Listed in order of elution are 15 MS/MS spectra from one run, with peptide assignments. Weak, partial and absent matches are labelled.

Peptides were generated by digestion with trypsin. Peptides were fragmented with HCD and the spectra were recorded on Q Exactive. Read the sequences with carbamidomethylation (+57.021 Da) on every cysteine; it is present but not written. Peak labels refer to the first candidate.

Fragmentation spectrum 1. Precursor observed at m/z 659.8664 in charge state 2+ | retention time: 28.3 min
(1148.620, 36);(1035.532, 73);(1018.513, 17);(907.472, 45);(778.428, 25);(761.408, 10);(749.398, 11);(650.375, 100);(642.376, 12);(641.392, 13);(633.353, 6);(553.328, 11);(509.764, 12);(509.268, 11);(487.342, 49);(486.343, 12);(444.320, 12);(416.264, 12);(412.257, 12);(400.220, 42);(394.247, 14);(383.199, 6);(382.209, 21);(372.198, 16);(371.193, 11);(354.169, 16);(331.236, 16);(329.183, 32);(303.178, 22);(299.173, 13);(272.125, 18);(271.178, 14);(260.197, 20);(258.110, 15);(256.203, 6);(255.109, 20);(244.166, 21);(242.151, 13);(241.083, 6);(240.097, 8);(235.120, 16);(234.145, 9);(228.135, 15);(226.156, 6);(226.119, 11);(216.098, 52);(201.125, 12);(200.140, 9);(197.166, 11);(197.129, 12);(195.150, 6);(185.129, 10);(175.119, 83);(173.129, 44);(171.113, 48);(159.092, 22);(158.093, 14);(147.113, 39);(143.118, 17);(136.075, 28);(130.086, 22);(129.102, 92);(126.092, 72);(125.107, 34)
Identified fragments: 143.118 a1; 158.093 y1-NH3; 171.113 b1; 175.119 y1; 256.203 a2; 303.178 y2; 371.193 LQE internal; 394.247 b3-H2O; 412.257 b3; 416.264 y3; 509.268 y8-H2O²⁺; 509.764 y8-NH3²⁺; 553.328 y4; 633.353 y5-NH3; 650.375 y5; 761.408 y6-NH3; 778.428 y6; 907.472 y7; 1018.513 y8-NH3; 1035.532 y8; 1148.620 y9
Call: (ac)-KLQEQPHIQR (high, 90%)
Modifications: acetylation on the N-terminus; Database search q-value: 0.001

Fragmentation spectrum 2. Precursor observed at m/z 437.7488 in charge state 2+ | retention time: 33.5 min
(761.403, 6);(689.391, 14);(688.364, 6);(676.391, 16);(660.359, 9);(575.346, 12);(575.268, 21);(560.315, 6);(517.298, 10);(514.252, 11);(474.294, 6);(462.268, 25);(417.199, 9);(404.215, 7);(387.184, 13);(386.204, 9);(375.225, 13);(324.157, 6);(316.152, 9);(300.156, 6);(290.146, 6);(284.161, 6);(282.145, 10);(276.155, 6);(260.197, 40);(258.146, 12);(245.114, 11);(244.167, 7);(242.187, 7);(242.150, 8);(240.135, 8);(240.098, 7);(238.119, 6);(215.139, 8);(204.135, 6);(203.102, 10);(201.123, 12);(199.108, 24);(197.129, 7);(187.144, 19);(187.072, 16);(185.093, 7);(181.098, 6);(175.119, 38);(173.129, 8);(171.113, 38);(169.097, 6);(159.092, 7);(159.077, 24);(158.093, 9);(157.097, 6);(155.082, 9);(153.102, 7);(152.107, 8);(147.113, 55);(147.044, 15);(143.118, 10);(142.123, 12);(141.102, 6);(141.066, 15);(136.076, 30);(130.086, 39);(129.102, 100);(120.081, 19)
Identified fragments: 129.102 y1-H2O; 130.086 y1-NH3; 147.113 y1; 187.144 a2; 197.129 b2-H2O; 215.139 b2; 258.146 y2-H2O; 276.155 y2; 386.204 y3-H2O; 387.184 y3-NH3; 404.215 y3; 514.252 E(me)LQE internal; 517.298 y4; 660.359 y5; 761.403 y6
Call: LTE(me)LQEK (high, 85%); alternatively LTE(me)IQEK (very low, 5%)
Leucine and isoleucine cannot be told apart here.
Modifications: methylation on E3; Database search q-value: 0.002

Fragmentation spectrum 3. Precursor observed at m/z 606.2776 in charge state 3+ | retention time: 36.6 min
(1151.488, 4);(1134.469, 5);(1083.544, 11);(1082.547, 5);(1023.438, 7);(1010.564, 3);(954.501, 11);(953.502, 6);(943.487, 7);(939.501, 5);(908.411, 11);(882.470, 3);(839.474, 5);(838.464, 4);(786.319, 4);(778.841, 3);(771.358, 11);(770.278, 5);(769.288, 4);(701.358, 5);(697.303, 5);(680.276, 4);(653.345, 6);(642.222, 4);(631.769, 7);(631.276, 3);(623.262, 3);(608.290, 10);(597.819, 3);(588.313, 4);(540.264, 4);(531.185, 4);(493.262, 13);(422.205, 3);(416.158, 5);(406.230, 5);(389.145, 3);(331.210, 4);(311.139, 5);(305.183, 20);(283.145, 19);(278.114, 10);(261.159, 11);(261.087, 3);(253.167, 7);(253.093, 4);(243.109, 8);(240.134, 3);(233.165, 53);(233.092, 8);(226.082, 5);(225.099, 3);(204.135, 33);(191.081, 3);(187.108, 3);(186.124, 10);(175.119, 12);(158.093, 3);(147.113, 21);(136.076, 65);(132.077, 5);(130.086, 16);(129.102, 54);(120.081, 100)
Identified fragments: 120.081 immonium F; 129.102 y1-H2O; 130.086 y1-NH3; 136.076 immonium Y; 147.113 y1; 186.124 y2-H2O; 187.108 y2-NH3; 204.135 y2; 225.099 N(deam)H-CO internal; 233.165 a2; 243.109 NQ internal; 253.093 N(deam)H internal; 261.159 b2; 278.114 YN internal; 283.145 FY-CO internal; 305.183 y3; 311.139 FY internal; 406.230 y4; 416.158 N(deam)HY internal; 493.262 y5; 531.185 N(deam)HYD internal; 608.290 y6; 631.276 y11-H2O²⁺; 631.769 y11-NH3²⁺; 697.303 y12²⁺; 771.358 y7; 778.841 y13²⁺; 908.411 y8; 1023.438 y9; 1134.469 y10-NH3; 1151.488 y10
Call: IFYNQQN(deam)HYDSTTGK (very high, 98%)
Modifications: deamidation on N7; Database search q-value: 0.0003

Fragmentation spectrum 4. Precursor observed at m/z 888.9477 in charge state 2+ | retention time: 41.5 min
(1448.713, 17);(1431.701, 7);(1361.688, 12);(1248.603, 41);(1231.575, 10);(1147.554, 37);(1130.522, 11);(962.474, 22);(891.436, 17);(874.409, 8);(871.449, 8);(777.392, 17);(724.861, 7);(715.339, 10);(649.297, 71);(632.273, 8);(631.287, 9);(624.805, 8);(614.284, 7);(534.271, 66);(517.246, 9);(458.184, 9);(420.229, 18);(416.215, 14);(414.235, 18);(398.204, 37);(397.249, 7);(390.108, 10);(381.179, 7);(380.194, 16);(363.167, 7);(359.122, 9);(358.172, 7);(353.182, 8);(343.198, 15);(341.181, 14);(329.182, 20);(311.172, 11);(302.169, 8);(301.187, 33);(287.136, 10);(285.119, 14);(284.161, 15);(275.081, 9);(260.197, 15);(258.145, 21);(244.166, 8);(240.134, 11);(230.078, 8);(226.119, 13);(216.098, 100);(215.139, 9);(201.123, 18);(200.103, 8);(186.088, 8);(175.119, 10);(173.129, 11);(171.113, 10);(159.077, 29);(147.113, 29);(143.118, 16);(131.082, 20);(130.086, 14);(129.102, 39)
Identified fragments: 129.102 y1-H2O; 130.086 y1-NH3; 131.082 a2; 143.118 GL-CO internal; 147.113 y1; 159.077 b2; 171.113 GL internal; 173.129 LS-CO internal; 186.088 GQ internal; 200.103 QA internal; 201.123 LS internal; 215.139 LT internal; 216.098 b3; 230.078 N(deam)N internal; 240.134 GLS-H2O internal; 258.145 GLS internal; 260.197 y2; 275.081 NC internal; 287.136 TGQ internal; 301.187 a4; 311.172 b4-H2O; 329.182 b4; 358.172 NKN(deam) internal; 390.108 N(deam)NC internal; 398.204 b5-H2O; 416.215 b5; 420.229 y3; 517.246 y4-NH3; 534.271 y4; 624.805 y11²⁺; 632.273 y5-NH3; 649.297 y5; 724.861 y13²⁺; 777.392 y6; 874.409 y7-NH3; 891.436 y7; 962.474 y8; 1130.522 y10-NH3; 1147.554 y10; 1231.575 y11-NH3; 1248.603 y11; 1361.688 y12; 1431.701 y13-NH3; 1448.713 y13
Call: SAGLSLTGQANKN(deam)NCLK (high, 95%)
Modifications: deamidation on N13; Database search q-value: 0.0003

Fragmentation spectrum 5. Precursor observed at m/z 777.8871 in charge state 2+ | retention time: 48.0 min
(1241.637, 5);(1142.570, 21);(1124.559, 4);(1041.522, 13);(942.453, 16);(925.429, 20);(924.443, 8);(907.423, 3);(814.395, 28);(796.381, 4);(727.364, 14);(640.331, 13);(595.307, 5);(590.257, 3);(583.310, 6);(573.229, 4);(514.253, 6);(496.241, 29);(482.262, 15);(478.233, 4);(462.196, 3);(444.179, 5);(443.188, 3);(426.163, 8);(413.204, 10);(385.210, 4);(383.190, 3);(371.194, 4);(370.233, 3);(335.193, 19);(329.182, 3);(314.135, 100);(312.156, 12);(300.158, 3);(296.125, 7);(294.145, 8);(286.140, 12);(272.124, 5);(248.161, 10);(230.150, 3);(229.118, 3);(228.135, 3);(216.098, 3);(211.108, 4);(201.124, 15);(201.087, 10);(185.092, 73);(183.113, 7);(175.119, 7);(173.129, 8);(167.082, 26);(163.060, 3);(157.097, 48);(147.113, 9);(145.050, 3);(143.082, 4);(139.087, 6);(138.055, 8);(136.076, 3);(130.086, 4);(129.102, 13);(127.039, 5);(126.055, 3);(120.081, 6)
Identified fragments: 120.081 immonium F; 129.102 y1-H2O; 130.086 y1-NH3; 147.113 y1; 157.097 a2; 167.082 b2-H2O; 173.129 VT-CO internal; 183.113 VT-H2O internal; 185.092 b2; 201.087 AE internal; 201.124 VT internal; 211.108 EV-H2O internal; 216.098 QS internal; 228.135 VQ internal; 229.118 EV internal; 230.150 y2-H2O; 248.161 y2; 286.140 a3; 296.125 b3-H2O; 300.158 AEV internal; 314.135 b3; 329.182 TVQ internal; 335.193 y3; 385.210 a4; 413.204 b4; 482.262 y4; 496.241 b5-H2O; 514.253 b5; 583.310 y5; 595.307 b6-H2O; 640.331 y6; 727.364 y7; 796.381 y8-H2O; 814.395 y8; 924.443 y9-H2O; 925.429 y9-NH3; 942.453 y9; 1041.522 y10; 1124.559 y11-H2O; 1142.570 y11; 1241.637 y12
Call: (ac)-AAEVTVQSSGTFSTK (moderate, 80%)

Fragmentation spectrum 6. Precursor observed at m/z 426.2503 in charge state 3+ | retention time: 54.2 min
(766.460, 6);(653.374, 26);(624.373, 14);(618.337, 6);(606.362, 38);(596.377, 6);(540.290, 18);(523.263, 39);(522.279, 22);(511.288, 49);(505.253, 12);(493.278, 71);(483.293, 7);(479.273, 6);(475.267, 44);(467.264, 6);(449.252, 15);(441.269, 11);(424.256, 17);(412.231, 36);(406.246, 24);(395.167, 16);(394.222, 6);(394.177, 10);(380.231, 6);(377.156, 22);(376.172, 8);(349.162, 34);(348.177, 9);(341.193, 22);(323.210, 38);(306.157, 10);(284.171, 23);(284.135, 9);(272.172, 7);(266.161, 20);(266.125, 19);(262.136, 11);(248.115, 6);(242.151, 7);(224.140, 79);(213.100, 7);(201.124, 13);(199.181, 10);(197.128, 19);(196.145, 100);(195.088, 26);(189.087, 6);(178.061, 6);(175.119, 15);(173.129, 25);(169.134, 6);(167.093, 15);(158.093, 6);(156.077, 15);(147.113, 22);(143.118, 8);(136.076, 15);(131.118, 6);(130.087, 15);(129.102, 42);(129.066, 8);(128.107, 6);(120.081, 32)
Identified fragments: 129.066 AG internal; 129.102 y1-H2O; 130.087 y1-NH3; 147.113 y1; 167.093 GH-CO internal; 173.129 SL-CO internal; 195.088 GH internal; 201.124 SL internal; 224.140 b2-H2O; 242.151 b2; 262.136 y5-NH3²⁺; 266.125 AGH internal; 266.161 y2-H2O; 284.171 y2; 323.210 b3-H2O; 341.193 y3; 394.222 y4-H2O; 406.246 b4-H2O; 412.231 y4; 424.256 b4; 483.293 a5; 493.278 b5-H2O; 511.288 b5; 523.263 y5-NH3; 540.290 y5; 596.377 a6; 606.362 b6-H2O; 624.373 b6; 653.374 y6; 766.460 y7
Call: QIVT(-h2o)SLLQAGHK (moderate, 75%); alternatively QIVTS(-h2o)LLQAGHK (very low, 10%)
Too few site-determining ions to place the modification firmly.

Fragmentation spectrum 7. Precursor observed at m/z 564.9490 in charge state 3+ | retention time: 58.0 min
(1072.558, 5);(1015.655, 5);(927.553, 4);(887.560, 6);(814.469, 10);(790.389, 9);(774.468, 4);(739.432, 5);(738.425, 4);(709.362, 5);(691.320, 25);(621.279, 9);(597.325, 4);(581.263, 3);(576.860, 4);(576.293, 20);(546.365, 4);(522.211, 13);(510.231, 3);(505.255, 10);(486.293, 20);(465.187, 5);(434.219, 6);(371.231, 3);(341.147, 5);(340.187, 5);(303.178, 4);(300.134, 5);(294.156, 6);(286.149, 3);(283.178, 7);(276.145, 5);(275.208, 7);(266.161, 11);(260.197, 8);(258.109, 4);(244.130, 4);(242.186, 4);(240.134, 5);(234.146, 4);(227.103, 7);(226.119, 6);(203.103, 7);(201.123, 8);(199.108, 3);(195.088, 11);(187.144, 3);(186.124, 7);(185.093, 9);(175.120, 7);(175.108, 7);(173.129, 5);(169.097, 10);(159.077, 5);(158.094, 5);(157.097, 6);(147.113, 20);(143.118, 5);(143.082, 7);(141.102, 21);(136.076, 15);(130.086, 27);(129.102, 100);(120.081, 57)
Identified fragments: 158.094 y1-NH3; 175.120 y1; 258.109 DAA internal; 283.178 PGK internal; 286.149 y3-NH3; 294.156 HGV internal; 300.134 a2; 303.178 y3; 434.219 y4; 465.187 b3; 505.255 y5; 522.211 b4; 576.293 y6; 621.279 b5; 691.320 y7; 790.389 y8; 1072.558 y11
Call: (+26)-DWHGVPGKVDAAMAGR (moderate, 80%)

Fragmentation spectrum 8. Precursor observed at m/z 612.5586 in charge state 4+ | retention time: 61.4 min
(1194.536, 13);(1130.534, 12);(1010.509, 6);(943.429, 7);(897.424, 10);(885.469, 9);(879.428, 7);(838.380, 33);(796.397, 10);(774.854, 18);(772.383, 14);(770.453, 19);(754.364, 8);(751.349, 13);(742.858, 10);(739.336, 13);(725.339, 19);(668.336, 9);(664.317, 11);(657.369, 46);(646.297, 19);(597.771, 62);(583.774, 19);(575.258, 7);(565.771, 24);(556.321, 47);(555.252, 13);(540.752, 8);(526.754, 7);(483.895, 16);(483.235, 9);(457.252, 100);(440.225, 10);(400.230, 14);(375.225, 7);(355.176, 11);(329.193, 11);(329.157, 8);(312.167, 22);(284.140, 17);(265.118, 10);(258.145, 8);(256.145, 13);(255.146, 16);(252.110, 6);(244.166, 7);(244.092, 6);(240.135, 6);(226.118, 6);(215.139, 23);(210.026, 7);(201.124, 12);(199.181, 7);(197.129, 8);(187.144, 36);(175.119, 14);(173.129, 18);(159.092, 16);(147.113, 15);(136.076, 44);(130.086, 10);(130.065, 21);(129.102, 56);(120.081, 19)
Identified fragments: 159.092 immonium W; 173.129 TV-CO internal; 175.119 y1; 187.144 LT-CO internal; 197.129 LT-H2O internal; 201.124 TV internal; 215.139 LT internal; 226.118 AGP internal; 240.135 TVG-H2O internal; 252.110 HN internal; 255.146 y2-NH3; 256.145 PW-CO internal; 258.145 TVG internal; 284.140 PW internal; 312.167 y3-NH3; 329.157 b3; 329.193 y3; 355.176 PWA internal; 400.230 y4; 440.225 y5-NH3; 457.252 y5; 483.235 PWAQ internal; 540.752 b9²⁺; 555.252 b5; 556.321 y6; 597.771 b10²⁺; 646.297 b11²⁺; 657.369 y7; 668.336 b6; 739.336 b12²⁺; 770.453 y8; 774.854 b13²⁺; 796.397 b7; 879.428 b8-CH4SO; 943.429 b8; 1130.534 b10-CH4SO; 1194.536 b10
Call: DGRPEIQM(ox)HNPWAQLTVGAGPR at M+1 (very high, 99%)
Modifications: oxidation on M8; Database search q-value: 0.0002

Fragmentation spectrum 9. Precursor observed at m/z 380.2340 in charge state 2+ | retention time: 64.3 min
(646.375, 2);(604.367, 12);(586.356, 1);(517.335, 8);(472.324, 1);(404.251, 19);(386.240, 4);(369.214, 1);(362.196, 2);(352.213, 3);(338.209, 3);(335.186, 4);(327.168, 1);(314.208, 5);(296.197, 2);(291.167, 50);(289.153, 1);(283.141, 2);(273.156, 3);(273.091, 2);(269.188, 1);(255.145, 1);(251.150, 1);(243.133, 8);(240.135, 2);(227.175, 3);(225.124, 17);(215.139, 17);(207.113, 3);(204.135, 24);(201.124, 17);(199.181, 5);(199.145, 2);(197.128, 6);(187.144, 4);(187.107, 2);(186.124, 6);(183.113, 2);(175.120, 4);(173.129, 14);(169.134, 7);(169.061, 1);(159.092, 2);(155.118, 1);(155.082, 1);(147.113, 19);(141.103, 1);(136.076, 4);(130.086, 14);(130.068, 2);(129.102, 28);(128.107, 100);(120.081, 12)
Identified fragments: 128.107 a1; 129.102 y1-H2O; 130.086 y1-NH3; 147.113 y1; 173.129 SL-CO internal; 183.113 SL-H2O internal; 186.124 y2-H2O; 187.107 y2-NH3; 199.181 LL-CO internal; 201.124 SL internal; 204.135 y2; 215.139 a2; 225.124 b2-H2O; 227.175 LL internal; 243.133 b2; 273.156 y3-H2O; 291.167 y3; 296.197 SLL-H2O internal; 314.208 SLL internal; 338.209 b3-H2O; 386.240 y4-H2O; 404.251 y4; 517.335 y5; 586.356 y6-H2O; 604.367 y6
Call: (ac)-ISLLSGK (high, 90%)
Modifications: acetylation on the N-terminus; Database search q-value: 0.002

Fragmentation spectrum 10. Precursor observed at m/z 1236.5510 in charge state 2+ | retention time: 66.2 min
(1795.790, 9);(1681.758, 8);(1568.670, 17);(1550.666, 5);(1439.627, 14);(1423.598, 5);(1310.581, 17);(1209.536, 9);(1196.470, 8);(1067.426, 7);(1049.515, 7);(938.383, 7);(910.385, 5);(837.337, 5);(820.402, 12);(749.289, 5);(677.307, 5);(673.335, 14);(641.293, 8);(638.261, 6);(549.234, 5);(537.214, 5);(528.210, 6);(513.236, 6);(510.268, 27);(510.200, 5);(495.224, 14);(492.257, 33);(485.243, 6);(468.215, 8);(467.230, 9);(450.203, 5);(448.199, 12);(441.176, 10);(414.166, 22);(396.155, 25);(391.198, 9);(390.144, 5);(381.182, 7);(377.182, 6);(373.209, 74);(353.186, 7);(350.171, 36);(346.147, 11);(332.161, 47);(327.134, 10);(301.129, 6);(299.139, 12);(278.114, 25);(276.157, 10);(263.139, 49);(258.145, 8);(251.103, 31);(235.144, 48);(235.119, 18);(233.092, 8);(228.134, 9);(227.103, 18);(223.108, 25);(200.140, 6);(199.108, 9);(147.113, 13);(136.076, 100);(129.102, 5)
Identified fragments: 129.102 y1-H2O; 136.076 immonium Y; 147.113 y1; 199.108 PE-CO internal; 200.140 NL-CO internal; 223.108 YS-CO internal; 227.103 PE internal; 228.134 NL internal; 233.092 YS-H2O internal; 235.119 HP internal; 235.144 a2; 251.103 YS internal; 258.145 y2-H2O; 263.139 b2; 276.157 y2; 278.114 YN internal; 299.139 YY-CO internal; 301.129 YH internal; 327.134 YY internal; 332.161 b3-H2O; 350.171 b3; 373.209 y3; 377.182 TQF internal; 390.144 CTQ internal; 391.198 YNL internal; 396.155 YSY-H2O internal; 414.166 YSY internal; 441.176 YYN internal; 448.199 FYH internal; 485.243 a4; 492.257 y4-H2O; 495.224 b4-H2O; 510.268 y4; 513.236 b4; 528.210 SYYN internal; 537.214 CTQF internal; 673.335 y5; 820.402 y6; 1049.515 y8; 1209.536 y9; 1310.581 y10; 1439.627 y11; 1550.666 y12-H2O; 1568.670 y12; 1681.758 y13; 1795.790 y14
Call: VYSYYNLEETCTQFYHPEK at M+1 (very high, 99%)
Modifications: only the fixed ones; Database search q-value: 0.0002

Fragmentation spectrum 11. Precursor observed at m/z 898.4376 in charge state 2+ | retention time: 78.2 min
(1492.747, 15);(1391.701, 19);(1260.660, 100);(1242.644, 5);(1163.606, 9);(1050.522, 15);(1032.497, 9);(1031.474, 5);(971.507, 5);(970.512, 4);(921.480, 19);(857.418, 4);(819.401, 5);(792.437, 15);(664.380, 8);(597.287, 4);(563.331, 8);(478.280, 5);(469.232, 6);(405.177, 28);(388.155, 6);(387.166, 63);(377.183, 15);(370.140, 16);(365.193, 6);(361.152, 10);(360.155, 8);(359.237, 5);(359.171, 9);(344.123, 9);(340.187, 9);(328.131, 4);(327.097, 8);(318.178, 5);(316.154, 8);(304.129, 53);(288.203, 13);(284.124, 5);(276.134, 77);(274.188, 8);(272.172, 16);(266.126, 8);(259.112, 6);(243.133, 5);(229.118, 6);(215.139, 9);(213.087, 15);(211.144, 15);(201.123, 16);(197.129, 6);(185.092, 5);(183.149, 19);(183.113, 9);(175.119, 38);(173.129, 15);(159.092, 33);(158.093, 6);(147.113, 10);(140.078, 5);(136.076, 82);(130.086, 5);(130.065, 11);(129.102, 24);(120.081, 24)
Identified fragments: 120.081 immonium F; 136.076 immonium Y; 158.093 y1-NH3; 175.119 y1; 183.149 PL-CO internal; 211.144 PL internal; 215.139 LE-CO internal; 243.133 LE internal; 276.134 a2; 288.203 y2; 304.129 b2; 340.187 PLE internal; 359.237 y3; 377.183 a3; 387.166 b3-H2O; 388.155 b3-NH3; 405.177 b3; 469.232 PLEE internal; 563.331 y5; 597.287 PLEEQ internal; 664.380 y6; 792.437 y7; 819.401 y14-H2O²⁺; 921.480 y8; 1050.522 y9; 1163.606 y10; 1242.644 y11-H2O; 1260.660 y11; 1391.701 y12; 1492.747 y13
Call: (+26)-NYTMPLEEQTGFAIR (high, 85%)
Modifications: an acetaldehyde adduct on the N-terminus; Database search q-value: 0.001

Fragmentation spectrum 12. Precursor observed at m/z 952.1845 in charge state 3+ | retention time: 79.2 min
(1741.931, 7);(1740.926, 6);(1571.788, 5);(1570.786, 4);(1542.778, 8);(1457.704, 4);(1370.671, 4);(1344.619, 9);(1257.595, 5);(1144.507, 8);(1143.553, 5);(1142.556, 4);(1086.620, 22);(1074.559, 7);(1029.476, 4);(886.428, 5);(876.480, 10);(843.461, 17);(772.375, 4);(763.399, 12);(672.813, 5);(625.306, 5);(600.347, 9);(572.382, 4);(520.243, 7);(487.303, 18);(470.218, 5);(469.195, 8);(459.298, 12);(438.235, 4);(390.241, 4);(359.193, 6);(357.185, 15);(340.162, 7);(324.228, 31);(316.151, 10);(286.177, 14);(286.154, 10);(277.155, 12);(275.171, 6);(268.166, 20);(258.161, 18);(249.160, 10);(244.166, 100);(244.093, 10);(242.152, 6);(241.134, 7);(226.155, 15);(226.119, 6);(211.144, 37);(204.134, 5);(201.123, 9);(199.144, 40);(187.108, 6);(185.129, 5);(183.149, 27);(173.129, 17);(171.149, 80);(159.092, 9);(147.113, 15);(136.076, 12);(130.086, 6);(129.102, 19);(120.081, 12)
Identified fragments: -
Call: no confident match

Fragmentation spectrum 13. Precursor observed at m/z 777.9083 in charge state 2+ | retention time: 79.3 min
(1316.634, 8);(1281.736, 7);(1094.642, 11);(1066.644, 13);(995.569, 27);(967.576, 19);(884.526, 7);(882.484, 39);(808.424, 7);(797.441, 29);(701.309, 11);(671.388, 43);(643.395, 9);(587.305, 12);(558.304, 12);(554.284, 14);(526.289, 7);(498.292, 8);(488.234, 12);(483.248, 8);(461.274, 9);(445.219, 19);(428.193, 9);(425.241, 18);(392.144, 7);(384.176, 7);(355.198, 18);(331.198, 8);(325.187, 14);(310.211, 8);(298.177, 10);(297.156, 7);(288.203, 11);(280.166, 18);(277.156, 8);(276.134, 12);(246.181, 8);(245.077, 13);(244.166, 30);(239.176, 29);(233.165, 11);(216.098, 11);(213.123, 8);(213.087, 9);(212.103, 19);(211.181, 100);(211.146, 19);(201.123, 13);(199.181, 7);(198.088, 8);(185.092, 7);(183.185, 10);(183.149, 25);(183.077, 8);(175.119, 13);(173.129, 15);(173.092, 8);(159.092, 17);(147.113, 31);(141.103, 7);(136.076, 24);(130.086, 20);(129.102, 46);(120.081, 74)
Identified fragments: 120.081 immonium F; 129.102 y1-H2O; 130.086 y1-NH3; 147.113 y1; 211.181 a2; 239.176 b2; 244.166 y2; 310.211 PLV internal; 355.198 y3-H2O; 392.144 DEF internal; 425.241 PLVD internal; 483.248 b4; 488.234 y4; 554.284 PLVDE internal; 587.305 y5; 797.441 y7; 1316.634 y11
Call: (+26)-VLDEFQPLVDEPK (high, 85%)
Modifications: an acetaldehyde adduct on the N-terminus; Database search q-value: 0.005

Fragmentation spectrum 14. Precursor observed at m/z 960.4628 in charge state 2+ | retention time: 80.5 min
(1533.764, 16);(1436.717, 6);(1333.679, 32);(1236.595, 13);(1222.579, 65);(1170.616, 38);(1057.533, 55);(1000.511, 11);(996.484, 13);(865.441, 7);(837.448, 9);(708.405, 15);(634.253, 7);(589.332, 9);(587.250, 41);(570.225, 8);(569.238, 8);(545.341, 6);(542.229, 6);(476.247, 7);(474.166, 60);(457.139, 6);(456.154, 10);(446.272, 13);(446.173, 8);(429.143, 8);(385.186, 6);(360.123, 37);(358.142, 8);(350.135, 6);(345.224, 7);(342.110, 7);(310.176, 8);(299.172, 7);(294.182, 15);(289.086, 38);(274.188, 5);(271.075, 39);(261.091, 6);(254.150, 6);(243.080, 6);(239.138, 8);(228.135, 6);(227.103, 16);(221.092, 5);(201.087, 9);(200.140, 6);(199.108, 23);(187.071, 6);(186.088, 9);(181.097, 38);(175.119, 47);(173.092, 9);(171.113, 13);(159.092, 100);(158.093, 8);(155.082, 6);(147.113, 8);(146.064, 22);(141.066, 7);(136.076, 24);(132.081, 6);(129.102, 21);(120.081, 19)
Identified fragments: 136.076 immonium Y; 146.064 a1; 155.082 TA-H2O internal; 158.093 y1-NH3; 171.113 LG internal; 173.092 TA internal; 175.119 y1; 186.088 AN internal; 187.071 DA internal; 200.140 NL-CO internal; 221.092 GY internal; 228.135 NL internal; 261.091 a2; 271.075 b2-H2O; 274.188 y2; 289.086 b2; 299.172 ANL internal; 342.110 b3-H2O; 345.224 y3; 350.135 GYE internal; 360.123 b3; 446.173 a4; 446.272 y4; 456.154 b4-H2O; 457.139 b4-NH3; 474.166 b4; 545.341 y5; 569.238 b5-H2O; 570.225 b5-NH3; 587.250 b5; 708.405 y6; 837.448 y7; 1000.511 y8; 1057.533 y9; 1170.616 y10; 1333.679 y11
Call: (ac)-MDANLYLGYEYVTAVR (low, 60%)

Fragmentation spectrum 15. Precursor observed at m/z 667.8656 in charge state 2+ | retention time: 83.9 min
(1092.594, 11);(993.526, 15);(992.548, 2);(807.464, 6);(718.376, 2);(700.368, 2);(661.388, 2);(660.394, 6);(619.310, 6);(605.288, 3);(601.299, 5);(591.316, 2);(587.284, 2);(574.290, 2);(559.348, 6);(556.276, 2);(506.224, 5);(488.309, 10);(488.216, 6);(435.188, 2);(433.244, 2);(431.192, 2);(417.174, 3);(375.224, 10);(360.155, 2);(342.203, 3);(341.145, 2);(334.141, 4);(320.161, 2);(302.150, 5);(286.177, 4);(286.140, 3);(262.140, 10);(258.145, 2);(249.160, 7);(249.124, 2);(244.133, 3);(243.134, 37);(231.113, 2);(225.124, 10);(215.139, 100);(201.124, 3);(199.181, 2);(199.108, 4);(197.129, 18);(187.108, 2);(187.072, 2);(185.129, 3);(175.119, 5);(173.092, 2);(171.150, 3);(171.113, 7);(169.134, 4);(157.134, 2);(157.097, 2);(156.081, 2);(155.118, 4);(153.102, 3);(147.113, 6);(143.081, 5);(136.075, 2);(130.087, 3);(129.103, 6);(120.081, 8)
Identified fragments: 120.081 immonium F; 129.103 y1-H2O; 130.087 y1-NH3; 147.113 y1; 157.097 VG internal; 157.134 AL-CO internal; 173.092 TA internal; 185.129 AL internal; 187.072 GE internal; 215.139 a2; 225.124 b2-H2O; 231.113 FT-H2O internal; 243.134 b2; 249.124 FT internal; 262.140 y2; 286.140 VGE internal; 286.177 TAL internal; 302.150 FTA-H2O internal; 320.161 FTA internal; 334.141 GEF internal; 342.203 b3; 375.224 y3; 433.244 FTAL internal; 435.188 GEFT internal; 488.309 y4; 559.348 y5; 660.394 y6; 807.464 y7; 993.526 y9; 1092.594 y10
Call: (ac)-TVVGEFTALLDK (high, 85%)
Modifications: acetylation on the N-terminus; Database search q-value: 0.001